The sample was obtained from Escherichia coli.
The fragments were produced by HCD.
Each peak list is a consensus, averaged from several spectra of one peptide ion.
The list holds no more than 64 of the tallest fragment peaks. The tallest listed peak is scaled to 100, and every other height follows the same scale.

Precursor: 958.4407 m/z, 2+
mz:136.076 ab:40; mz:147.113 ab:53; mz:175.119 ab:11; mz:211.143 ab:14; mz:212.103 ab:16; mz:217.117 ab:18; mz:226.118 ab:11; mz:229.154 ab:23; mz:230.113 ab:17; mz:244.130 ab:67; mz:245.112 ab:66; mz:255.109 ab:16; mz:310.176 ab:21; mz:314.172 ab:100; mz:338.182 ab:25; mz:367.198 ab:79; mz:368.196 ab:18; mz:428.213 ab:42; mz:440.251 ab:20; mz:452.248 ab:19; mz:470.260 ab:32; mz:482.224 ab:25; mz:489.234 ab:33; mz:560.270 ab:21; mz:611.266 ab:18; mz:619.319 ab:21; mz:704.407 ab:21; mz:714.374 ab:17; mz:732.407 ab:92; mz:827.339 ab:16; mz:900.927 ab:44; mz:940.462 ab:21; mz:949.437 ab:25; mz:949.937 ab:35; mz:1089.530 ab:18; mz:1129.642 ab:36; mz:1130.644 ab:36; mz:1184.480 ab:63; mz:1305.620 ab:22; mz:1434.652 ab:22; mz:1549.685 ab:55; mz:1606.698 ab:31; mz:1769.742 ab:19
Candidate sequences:
1. DRIYALPEMSEEDGYK | 99%
Mods: none | Molecular formula: C83H126N20O30S | Calculated mass: 1914.8669 Da | Matched intensity: 55% | Backbone bonds with an ion: 9 of 15 | Source protein: Probable ATP-binding protein YbiT (ybiT, P0A9U3)
Fragment matches:
136.076 → immonium Y
147.113 → y1
211.143 → internal LP
255.109 → b2-NH3
310.176 → y2
367.198 → y3
368.196 → b3-NH3
482.224 → y4
611.266 → y5
619.319 → b5
704.407 → a6
732.407 → b6
827.339 → y7
900.927 → y15++
949.437 → parent-H2O++
949.937 → parent-NH3++
1089.530 → b9
1184.480 → y10
1305.620 → b11
1434.652 → b12
1549.685 → b13
1606.698 → b14
1769.742 → b15